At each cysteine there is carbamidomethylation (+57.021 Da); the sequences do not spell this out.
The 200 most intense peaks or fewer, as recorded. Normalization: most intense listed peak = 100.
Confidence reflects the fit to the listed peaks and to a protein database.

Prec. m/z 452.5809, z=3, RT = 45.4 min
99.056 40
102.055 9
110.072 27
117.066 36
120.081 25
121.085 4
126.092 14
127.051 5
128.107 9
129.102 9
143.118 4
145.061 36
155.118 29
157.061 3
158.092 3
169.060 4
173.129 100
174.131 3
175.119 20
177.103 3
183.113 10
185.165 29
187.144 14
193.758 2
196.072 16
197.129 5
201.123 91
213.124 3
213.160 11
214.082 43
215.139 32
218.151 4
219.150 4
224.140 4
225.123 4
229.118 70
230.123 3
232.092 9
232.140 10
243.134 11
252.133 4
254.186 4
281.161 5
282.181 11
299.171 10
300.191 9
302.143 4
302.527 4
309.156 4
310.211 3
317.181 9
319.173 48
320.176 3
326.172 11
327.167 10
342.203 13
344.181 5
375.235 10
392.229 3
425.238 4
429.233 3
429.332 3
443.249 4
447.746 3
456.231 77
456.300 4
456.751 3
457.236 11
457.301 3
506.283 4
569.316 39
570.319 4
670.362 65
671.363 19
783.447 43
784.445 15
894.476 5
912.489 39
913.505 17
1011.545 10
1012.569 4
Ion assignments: 175.119 (y1) | 232.140 (y2) | 319.173 (y3) | 456.231 (y4) | 569.316 (y5) | 670.362 (y6) | 783.447 (y7) | 392.229 (y7++) | 912.489 (y8) | 456.751 (y8++) | 506.283 (y9++) | 145.061 (b2) | 232.092 (b3) | 158.092 (y1-NH3) | 302.143 (y3-NH3) | 894.476 (y8-H2O) | 447.746 (y8-H2O++) | 127.051 (b2-H2O) | 214.082 (b3-H2O) | 327.167 (b4-H2O) | 117.066 (a2) | 173.129 (int. SL-CO) | 183.113 (int. SL-H2O) | 185.165 (int. LV-CO) | 187.144 (int. LT-CO) | 197.129 (int. LT-H2O) | 201.123 (int. SL) | 213.160 (int. LV) | 215.139 (int. LT) | 225.123 (int. EL-H2O) | 229.118 (int. VE) | 243.134 (int. EL) | 282.181 (int. SLV-H2O) | 300.191 (int. SLV) | 326.172 (int. ELT-H2O) | 342.203 (int. LVE) | 344.181 (int. ELT) | 429.233 (int. SLVE) | 443.249 (int. VELT) | 102.055 (imm. E) | 110.072 (imm. H) | 174.131 (int. SL-CO 13C) | 230.123 (int. VE 13C) | 320.176 (y3 13C) | 457.236 (y4 13C) | 570.319 (y5 13C) | 671.363 (y6 13C) | 784.445 (y7 13C)
Interpretation: GSSLVELTLHSGR (prob. 99%)
Modified residues: none | Molecular formula: C57H98N18O20 | Matched intensity: 79% | Bonds covered: 11 of 12 | Observed mass: 1354.721 Da | Residues whose order the peaks leave open: G1-S2

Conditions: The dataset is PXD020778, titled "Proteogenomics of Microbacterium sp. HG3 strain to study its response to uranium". The analysed material came from Microbacterium sp. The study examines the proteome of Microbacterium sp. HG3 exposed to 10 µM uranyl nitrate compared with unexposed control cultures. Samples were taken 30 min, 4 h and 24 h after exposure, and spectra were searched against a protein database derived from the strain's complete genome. Conditions of this sample: strain: HG3. Digestion enzyme: trypsin. The instrument used was Q Exactive HF.